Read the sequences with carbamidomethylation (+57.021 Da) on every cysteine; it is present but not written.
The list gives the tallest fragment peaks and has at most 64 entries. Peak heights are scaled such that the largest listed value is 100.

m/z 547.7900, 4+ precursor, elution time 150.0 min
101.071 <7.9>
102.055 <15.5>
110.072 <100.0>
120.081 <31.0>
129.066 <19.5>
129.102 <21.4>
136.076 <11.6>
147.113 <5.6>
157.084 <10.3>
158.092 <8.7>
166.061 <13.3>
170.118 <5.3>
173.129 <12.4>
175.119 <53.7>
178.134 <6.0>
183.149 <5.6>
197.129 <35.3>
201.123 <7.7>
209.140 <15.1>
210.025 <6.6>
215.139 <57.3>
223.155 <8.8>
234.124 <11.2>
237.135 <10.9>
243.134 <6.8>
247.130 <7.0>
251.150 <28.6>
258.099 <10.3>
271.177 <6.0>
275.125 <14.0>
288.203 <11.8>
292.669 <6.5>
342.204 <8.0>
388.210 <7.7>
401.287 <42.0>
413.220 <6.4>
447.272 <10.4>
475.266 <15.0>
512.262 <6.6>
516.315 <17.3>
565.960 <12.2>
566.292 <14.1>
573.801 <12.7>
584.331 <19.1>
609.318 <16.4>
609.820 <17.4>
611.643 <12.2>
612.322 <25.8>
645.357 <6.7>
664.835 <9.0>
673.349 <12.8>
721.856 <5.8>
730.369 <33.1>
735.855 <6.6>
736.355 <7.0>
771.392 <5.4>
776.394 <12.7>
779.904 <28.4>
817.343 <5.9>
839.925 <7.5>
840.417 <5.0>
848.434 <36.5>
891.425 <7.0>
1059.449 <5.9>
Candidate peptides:
1. EILHHVNQAVRDMEDLLR, probability 99%
Modifications: none
Chemical formula: C93H154N30O29S
Calculated monoisotopic mass: 2187.1219 Da
Intensity explained: 72%
Protein: Rho guanine nucleotide exchange factor 1 (ARHGEF1, Q92888)
Position in protein: 597-614
Species: Homo sapiens
Measured neutral mass: 2187.131 Da
Residues whose order the peaks leave open: E1-I2, V10-R11
Ion assignments: 101.071 = imm(Q) | 102.055 = a1+ | 110.072 = imm(H) | 158.092 = y1-NH3+ | 175.119 = y1+ | 209.140 = int HV-CO | 215.139 = a2+ | 223.155 = int LH-CO | 237.135 = int HV | 243.134 = b2+ | 247.130 = int HH-CO | 251.150 = int LH | 271.177 = y2-NH3+ | 275.125 = int HH | 288.203 = y2+ | 342.204 = int DLL | 388.210 = int LHH | 401.287 = y3+ | 413.220 = b7-H2O++ | 475.266 = b4-H2O+ | 516.315 = y4+ | 565.960 = y14+++ | 566.292 = y14+++ isotope | 573.801 = y9++ | 609.318 = y10++ | 609.820 = y10++ isotope | 611.643 = y15+++ | 612.322 = b5-H2O+ | 645.357 = y5+ | 664.835 = y11-NH3++ | 673.349 = y11++ | 721.856 = y12-NH3++ | 730.369 = y12++ | 771.392 = y13-NH3++ | 776.394 = y6+ | 779.904 = y13++ | 839.925 = y14-NH3++ | 848.434 = y14++ | 891.425 = y7+

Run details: Sample source (organism): Homo sapiens. Sample details: material: peripheral blood mononuclear cells; treatment: inflammatory stimulation; extract: nuclear proteins; method: Q Exactive LC-MS/MS. Digest: trypsin. Ion dissociation was performed by HCD.